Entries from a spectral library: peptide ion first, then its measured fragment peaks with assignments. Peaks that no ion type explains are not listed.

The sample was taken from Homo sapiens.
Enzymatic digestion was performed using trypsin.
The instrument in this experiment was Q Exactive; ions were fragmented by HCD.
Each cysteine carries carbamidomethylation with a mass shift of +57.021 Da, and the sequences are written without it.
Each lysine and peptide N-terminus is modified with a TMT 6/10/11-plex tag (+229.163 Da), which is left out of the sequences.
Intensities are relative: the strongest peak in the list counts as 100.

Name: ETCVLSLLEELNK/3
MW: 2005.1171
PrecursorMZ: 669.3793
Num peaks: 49
173.128 7 int LS-28
183.113 11 int LS-18
199.180 6 int LL-28
201.123 9 int LS
215.139 13 int LE-28
225.123 2 int LE-18
227.175 5 int LL
230.170 70 whole tag
231.098 4 int EE-28
241.082 6 int EE-18
243.134 18 int LE
259.092 10 int EE
296.196 3 int LSL-18
314.207 3 int LSL
331.218 2 a1
354.165 2 int LEE-18
359.212 12 b1
359.249 2 y1-17
372.177 6 int LEE
376.275 52 y1
472.308 2 y2-18
473.291 15 y2-17
490.318 96 y2
586.375 4 y3-17
592.296 10 a3
602.279 3 b3-18
603.402 52 y3
620.291 82 b3
691.364 21 a4
714.434 7 y4-18
715.421 5 y4-17
719.359 96 b4
732.445 31 y4
804.446 5 a5
832.443 44 b5
843.477 10 y5-18
844.468 5 y5-17
861.488 34 y5
891.482 6 a6
901.464 100 b6-18
919.475 62 b6
956.562 2 y6-18
974.571 11 y6
1004.566 6 a7
1014.548 24 b7-18
1032.558 25 b7
1145.645 6 b8
1174.686 2 y8
1274.687 2 b9
Confidence in the match: near certain, 99%